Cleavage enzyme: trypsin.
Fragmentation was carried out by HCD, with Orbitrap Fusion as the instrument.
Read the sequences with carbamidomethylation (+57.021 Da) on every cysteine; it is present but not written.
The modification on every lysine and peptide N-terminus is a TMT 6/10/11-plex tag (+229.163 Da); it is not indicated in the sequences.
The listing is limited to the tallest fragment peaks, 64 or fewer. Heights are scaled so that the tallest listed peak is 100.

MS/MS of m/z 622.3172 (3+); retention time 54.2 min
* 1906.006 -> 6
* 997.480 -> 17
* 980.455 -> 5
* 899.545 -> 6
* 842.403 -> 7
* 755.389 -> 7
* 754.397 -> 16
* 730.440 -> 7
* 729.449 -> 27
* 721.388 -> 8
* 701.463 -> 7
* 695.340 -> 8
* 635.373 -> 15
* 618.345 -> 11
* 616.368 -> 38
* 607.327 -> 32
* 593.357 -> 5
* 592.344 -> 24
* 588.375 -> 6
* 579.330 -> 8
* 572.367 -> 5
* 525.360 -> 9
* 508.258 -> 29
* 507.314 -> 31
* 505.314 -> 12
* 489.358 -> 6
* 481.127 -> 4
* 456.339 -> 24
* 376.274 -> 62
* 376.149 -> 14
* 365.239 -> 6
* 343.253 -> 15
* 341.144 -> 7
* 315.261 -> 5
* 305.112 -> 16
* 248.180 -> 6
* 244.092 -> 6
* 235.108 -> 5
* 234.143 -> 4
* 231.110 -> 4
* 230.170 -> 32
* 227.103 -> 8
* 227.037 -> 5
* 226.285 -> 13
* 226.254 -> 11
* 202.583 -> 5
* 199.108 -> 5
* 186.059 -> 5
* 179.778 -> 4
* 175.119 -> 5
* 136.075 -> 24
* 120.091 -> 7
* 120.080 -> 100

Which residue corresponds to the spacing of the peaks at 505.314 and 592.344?
The gap amounts to 87.030; the matching residue is serine (S) at residue mass 87.032.

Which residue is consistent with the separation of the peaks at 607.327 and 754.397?
The peaks are 147.070 apart, matching phenylalanine (F) with residue mass 147.068.

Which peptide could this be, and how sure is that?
{"YDVFQDFESEK": "99%"}

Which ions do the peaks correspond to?
120.08 imm F, 136.08 imm Y, 230.17 tag ion, 244.09 int(QD), 365.24 a1, 376.27 y1, 505.31 y2, 508.26 b2, 579.33 a3, 592.34 y3, 607.33 b3, 721.39 y4, 754.40 b4, 980.46 b6-NH3, 997.48 b6

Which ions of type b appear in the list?
b2, b3, b4 and b6.

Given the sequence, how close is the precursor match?
That is an error of +0.1 ppm, since the calculated m/z is 622.3172.

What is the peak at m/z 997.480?
You are looking at b6 at m/z 997.480, which corresponds to the first 6 residues (YDVFQD), charge 1+.